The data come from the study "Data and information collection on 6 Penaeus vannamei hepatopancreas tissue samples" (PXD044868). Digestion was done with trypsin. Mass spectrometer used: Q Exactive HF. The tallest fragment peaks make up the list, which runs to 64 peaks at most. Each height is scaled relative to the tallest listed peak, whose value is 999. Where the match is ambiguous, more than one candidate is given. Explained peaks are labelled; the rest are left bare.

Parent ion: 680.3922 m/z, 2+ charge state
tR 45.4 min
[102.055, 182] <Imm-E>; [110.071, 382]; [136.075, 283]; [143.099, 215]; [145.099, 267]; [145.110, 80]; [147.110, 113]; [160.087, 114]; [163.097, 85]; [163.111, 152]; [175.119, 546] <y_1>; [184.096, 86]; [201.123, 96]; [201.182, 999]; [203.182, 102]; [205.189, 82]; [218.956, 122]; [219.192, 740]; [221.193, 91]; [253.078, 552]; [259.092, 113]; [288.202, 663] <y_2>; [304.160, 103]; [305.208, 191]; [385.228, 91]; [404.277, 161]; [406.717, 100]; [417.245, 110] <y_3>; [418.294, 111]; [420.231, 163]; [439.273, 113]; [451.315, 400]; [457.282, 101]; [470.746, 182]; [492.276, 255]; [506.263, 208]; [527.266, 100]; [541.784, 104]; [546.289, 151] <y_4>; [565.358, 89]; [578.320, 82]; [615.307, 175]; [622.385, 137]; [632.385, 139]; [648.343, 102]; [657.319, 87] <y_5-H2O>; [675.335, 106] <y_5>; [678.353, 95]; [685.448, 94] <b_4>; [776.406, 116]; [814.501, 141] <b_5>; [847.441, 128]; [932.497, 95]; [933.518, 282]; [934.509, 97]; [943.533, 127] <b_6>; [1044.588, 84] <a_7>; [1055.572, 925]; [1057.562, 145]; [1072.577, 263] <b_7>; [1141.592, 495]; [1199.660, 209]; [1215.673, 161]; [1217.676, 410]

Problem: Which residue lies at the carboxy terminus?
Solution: It is arginine (R).

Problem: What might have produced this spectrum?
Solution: (itraq8)-AVPLEEEIR
ID confidence: confident, 98%
Also possible: nothing close

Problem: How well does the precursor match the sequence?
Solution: The calculated value is m/z 680.3929, and the resulting error is -1.0 ppm.